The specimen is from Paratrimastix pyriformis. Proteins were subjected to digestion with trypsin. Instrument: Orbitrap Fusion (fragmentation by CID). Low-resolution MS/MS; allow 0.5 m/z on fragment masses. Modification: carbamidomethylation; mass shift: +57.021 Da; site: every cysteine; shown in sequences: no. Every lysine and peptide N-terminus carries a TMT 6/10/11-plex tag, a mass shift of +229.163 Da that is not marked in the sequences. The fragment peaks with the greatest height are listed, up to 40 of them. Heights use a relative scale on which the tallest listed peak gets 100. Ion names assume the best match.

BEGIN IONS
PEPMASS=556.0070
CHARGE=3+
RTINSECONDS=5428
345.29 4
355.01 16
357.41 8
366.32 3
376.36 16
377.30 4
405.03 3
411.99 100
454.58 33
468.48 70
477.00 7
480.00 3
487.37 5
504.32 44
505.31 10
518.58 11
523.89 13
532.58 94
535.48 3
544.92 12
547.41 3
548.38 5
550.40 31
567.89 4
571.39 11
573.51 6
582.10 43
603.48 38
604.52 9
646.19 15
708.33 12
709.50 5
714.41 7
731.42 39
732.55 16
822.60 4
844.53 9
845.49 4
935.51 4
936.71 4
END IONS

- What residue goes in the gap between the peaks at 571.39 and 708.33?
  Difference 136.94, in line with histidine (H) (residue mass 137.06).

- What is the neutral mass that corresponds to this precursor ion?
  1664.999 Da [(m/z − 1.00728) × 3].

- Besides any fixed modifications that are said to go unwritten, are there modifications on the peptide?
  No, none.

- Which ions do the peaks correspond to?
  376.36 y1, 504.32 y2, 603.48 y3, 731.42 y4, 844.53 y5, 480.00 y6++, 548.38 y7++, 345.29 b1, 571.39 b3, 708.33 b4, 355.01 b4++, 822.60 b5, 411.99 b5++, 935.51 b6, 468.48 b6++, 532.58 b7++, 582.10 b8++, 646.19 b9++, 487.37 y2-NH3, 714.41 y4-NH3, 377.30 y1 M+1, 505.31 y2 M+1, 604.52 y3 M+1, 709.50 b4 M+1, 732.55 y4 M+1, 845.49 y5 M+1

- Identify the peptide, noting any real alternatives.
  DLLHNIQVQK (confidence 99%)

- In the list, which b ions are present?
  b1, b3, b4, b5, b6, b7, b8 and b9.

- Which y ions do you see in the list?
  y1, y2, y3, y4, y5, y6 and y7.

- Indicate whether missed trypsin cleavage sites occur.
  No.